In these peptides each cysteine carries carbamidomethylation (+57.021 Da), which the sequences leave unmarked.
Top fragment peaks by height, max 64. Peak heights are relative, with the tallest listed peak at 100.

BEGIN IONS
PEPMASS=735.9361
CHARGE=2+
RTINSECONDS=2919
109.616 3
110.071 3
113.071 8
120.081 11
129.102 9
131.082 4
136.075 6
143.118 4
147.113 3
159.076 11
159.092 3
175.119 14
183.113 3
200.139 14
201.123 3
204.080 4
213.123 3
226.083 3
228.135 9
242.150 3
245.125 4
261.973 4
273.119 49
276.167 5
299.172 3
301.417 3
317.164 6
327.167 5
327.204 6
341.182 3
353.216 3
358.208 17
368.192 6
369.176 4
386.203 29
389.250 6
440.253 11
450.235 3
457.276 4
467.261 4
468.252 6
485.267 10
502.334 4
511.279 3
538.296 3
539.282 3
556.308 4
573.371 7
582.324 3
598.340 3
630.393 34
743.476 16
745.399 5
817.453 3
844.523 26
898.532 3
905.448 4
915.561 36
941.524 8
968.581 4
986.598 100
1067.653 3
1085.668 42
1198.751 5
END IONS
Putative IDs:
1. SANLVAATLGAILTR (prob. 99%)
Modified residues: none
Chemical formula: C64H115N19O20
Monoisotopic mass: 1469.8566 Da
Matched intensity: 78%
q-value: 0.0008
Residues whose order the peaks leave open: S1-A2
Peak annotations: 986.60 y10 | 273.12 b3 | 1085.67 y11 | 915.56 y9 | 630.39 y6 | 386.20 b4 | 844.52 y8 | 358.21 a4 | 743.48 y7 | 200.14 int NL-CO | 175.12 y1 | 159.08 b2 | 485.27 b5 | 228.14 int NL | 573.37 y5 | 389.25 y3 | 368.19 b4-H2O | 327.20 int NLV | 276.17 y2 | 1198.75 y12 | 131.08 a2 | 245.13 a3 | 467.26 b5-H2O | 968.58 y10-H2O | 369.18 b4-NH3 | 556.31 b6 | 502.33 y4 | 457.28 a5 | 539.28 b6-NH3 | 1067.65 y11-H2O | 299.17 int ANL | 242.15 int VAA | 538.30 b6-H2O | 898.53 y9-NH3

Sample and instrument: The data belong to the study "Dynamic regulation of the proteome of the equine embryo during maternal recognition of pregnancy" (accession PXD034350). The sample under study is from Equus caballus. Sample details: material: embryo (conceptus). The digestion used trypsin. Instrument = Q Exactive HF; fragmentation = HCD.